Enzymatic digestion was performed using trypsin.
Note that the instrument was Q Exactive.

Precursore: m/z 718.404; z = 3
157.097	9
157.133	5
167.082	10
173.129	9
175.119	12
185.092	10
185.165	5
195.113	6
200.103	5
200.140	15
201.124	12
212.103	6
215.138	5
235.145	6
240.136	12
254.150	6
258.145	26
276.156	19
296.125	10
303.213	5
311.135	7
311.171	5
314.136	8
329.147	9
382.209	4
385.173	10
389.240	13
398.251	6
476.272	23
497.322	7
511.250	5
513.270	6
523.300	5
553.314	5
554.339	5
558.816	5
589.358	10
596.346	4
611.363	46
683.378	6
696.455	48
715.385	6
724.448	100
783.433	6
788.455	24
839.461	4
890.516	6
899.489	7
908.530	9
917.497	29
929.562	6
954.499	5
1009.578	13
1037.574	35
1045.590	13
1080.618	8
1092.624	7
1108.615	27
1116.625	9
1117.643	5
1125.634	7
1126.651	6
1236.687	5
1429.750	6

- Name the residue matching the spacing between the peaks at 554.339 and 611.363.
  The match is glycine (G): gap 57.024, residue mass 57.021.

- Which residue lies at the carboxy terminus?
  Lysine (K).

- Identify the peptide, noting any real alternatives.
  RLQVGGLPSEAKEAQISLEK
Chance of being right: 99%

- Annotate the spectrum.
  * 276.156 = y2
* 389.240 = y3
* 476.272 = y4
* 589.358 = y5
* 788.455 = y7
* 917.497 = y8
* 1045.590 = y9
* 523.300 = y9 2+
* 1116.625 = y10
* 558.816 = y10 2+
* 1429.750 = y13
* 715.385 = y13 2+
* 398.251 = b3
* 497.322 = b4
* 554.339 = b5
* 611.363 = b6
* 724.448 = b7
* 908.530 = b9
* 1037.574 = b10
* 1108.615 = b11
* 683.378 = b13 2+
* 839.461 = b16 2+
* 258.145 = y2-H2O
* 899.489 = y8-H2O
* 890.516 = b9-H2O
* 696.455 = a7
* 1009.578 = a10
* 1080.618 = a11
* 157.097 = int VG
* 167.082 = int PS-H2O
* 173.129 = int IS-CO
* 185.092 = int PS
* 200.103 = int AQ
* 200.140 = int AK
* 201.124 = int IS
* 296.125 = int PSE-H2O
* 311.135 = int EAQ-H2O
* 314.136 = int PSE
* 329.147 = int EAQ
* 385.173 = int PSEA
* 513.270 = int PSEAK

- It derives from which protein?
  ATP synthase epsilon chain (atpC, A0A0K2G708), residues 104 to 123.